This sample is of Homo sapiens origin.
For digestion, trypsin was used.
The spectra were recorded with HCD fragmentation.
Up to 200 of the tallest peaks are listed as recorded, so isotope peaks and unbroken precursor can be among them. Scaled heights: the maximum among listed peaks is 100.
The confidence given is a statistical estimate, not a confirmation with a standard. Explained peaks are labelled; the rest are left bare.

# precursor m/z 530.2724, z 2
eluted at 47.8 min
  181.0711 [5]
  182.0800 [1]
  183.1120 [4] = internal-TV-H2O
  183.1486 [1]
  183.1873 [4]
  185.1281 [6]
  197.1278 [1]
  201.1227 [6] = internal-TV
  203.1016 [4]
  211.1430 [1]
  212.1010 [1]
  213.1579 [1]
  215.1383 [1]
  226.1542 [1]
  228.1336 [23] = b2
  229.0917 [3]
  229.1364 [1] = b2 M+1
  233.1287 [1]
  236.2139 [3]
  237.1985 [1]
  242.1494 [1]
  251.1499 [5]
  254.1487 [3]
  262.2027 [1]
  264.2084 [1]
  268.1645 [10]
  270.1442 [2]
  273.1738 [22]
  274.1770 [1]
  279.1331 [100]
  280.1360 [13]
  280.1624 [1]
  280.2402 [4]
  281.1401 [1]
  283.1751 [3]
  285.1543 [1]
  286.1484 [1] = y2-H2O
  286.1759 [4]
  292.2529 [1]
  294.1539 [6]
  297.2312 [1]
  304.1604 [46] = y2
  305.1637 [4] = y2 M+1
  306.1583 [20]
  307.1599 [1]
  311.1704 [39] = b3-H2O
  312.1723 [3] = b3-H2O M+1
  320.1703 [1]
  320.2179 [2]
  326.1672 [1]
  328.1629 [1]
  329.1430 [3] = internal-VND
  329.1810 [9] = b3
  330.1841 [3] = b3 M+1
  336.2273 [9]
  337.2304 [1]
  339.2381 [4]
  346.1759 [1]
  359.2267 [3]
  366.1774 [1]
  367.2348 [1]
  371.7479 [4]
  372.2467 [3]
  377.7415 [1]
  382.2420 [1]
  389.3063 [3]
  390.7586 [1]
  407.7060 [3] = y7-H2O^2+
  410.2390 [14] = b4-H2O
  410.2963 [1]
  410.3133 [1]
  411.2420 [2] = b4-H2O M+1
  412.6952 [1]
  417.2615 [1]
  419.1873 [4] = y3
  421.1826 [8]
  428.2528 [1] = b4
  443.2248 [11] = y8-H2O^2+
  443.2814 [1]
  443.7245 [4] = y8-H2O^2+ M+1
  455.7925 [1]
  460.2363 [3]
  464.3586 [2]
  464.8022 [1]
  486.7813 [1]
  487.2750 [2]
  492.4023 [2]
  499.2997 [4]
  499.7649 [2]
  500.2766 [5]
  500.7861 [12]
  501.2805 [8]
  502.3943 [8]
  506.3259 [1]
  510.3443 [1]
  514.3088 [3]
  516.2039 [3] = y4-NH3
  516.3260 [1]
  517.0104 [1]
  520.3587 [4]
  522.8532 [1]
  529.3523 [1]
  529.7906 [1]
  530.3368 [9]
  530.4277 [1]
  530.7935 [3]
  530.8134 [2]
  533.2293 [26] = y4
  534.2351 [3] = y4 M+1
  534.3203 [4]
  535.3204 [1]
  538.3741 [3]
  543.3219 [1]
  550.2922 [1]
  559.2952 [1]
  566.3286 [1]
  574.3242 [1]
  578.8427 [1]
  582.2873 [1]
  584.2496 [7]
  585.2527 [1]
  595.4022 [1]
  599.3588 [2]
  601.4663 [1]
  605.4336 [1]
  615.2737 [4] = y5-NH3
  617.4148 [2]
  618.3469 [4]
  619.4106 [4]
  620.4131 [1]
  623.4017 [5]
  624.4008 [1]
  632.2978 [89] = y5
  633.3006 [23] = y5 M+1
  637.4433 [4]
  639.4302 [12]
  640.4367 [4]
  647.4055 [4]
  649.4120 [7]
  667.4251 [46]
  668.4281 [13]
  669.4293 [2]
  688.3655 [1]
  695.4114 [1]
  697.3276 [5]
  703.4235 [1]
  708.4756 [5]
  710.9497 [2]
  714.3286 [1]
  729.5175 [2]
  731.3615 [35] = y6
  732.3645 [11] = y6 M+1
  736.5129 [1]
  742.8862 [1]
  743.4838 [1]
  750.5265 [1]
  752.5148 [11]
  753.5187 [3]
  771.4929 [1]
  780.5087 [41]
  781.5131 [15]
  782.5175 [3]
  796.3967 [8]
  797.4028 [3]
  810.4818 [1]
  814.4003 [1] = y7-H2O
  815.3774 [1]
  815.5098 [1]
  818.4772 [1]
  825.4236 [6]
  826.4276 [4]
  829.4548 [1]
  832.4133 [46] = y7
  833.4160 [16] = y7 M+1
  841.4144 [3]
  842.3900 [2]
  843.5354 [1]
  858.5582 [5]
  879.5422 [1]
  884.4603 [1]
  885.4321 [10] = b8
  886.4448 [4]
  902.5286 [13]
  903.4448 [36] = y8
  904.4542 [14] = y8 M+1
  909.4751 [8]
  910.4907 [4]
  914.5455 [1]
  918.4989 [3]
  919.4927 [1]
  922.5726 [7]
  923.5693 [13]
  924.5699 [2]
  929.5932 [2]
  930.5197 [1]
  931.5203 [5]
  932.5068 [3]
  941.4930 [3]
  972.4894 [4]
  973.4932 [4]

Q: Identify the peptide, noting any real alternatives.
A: (+43.01)-LATVVNDER
How sure: 0.99